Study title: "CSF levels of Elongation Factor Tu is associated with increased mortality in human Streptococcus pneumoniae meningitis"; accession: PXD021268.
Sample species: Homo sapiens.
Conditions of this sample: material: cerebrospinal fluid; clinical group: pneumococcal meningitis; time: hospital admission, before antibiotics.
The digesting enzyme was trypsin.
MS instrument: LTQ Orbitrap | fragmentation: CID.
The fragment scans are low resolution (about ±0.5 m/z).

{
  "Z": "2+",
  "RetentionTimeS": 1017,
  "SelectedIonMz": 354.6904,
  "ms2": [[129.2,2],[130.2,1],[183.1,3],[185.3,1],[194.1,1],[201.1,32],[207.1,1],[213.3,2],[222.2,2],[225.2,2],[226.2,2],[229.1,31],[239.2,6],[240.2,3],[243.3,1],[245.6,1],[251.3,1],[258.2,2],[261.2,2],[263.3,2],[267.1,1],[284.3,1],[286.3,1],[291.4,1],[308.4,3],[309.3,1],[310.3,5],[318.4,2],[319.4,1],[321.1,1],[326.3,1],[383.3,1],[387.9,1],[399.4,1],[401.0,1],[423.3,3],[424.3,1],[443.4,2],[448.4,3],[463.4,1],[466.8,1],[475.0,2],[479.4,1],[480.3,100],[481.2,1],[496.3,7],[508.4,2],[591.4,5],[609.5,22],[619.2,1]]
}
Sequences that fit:
- EVGPPLP, probability 75%
Precursor neutral mass: 707.366 Da
Marked peaks:
480.3: y5
201.1: a2
229.1: y2 or b2
423.3: y4
258.2: a3
481.2: y5 isotope